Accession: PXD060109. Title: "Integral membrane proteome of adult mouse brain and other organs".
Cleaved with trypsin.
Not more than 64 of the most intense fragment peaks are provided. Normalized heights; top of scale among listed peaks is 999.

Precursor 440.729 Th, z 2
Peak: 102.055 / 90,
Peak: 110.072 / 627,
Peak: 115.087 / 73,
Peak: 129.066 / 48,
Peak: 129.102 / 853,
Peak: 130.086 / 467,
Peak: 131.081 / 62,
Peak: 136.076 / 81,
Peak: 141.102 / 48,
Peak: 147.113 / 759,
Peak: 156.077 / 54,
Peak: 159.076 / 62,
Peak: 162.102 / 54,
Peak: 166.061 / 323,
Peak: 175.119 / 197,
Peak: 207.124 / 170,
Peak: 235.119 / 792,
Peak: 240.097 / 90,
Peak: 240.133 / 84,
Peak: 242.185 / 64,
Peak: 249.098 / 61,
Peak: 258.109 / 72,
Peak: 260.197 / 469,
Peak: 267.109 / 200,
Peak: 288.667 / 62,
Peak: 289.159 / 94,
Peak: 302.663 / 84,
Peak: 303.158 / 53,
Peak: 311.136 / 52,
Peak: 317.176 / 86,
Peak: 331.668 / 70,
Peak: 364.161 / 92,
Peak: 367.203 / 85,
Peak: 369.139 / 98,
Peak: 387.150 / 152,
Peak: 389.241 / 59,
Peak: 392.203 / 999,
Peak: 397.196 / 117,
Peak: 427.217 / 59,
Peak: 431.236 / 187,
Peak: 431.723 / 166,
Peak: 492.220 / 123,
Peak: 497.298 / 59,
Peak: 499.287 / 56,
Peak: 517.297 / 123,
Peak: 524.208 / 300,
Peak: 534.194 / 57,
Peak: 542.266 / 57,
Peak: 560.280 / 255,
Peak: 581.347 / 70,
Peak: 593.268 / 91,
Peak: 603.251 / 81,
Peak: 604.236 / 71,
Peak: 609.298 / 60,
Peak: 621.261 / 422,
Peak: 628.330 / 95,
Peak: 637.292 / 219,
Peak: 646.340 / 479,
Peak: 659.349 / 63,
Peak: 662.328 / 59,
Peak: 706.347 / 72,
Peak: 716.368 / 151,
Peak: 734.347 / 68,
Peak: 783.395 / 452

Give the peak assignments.
y1 (147.113), y2 (260.197), y3 (389.241), y4 (517.297), y5 (646.340), y6 (783.395), y6²⁺ (392.203), b2 (235.119), b3 (364.161), b4 (492.220), b5 (621.261), b5²⁺ (311.136), b6 (734.347), y1-H2O (129.102), y1-NH3 (130.086), y2-H2O (242.185), y4-H2O (499.287), y5-H2O (628.330), b5-H2O (603.251), b5-NH3 (604.236), a2 (207.124), a5 (593.268), a6 (706.347), prec-H2O²⁺ (431.723), int(EQ-H2O) (240.097), int(HE-H2O) (249.098), int(EQ) (258.109), int(HE) (267.109), int(EQE-H2O) (369.139), int(EQE) (387.150), int(HEQE) (524.208), immonium E (102.055), immonium H (110.072)

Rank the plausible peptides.
PHEQEIK
Probability: 99%

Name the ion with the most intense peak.
mz=392.203; ion=y6²⁺; description=the last 6 residues (HEQEIK), charge 2+

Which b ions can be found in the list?
b2, b3, b4, b5 and b6.

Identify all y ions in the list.
y1, y2, y3, y4, y5 and y6.

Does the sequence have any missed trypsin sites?
The peptide contains none.